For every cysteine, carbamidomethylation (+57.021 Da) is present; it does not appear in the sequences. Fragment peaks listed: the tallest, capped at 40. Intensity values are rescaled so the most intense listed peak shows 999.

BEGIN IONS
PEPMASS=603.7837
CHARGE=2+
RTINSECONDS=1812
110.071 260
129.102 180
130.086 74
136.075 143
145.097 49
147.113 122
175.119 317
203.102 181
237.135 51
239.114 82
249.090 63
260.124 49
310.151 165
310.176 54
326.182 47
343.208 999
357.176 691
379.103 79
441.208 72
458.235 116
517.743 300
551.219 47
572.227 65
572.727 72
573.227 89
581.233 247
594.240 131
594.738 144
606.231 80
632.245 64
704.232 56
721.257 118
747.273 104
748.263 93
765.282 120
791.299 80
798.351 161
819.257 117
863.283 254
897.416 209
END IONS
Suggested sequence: TAHVEEETYK, probability 99%
Elemental formula: C52H79N13O20 | Explained intensity: 27% | Bond coverage: 5 of 9 | Stretches of unproven order: T1-A2, E5-T8
Peaks accounted for:
147.113 y1
310.176 y2
798.351 y6
897.416 y7
517.743 y8++
310.151 b3
129.102 y1-H2O
130.086 y1-NH3
145.097 a2
110.071 imm(H)
136.075 imm(Y)

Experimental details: Digested with trypsin. MS instrument: Orbitrap Exploris 480 | fragmentation: HCD.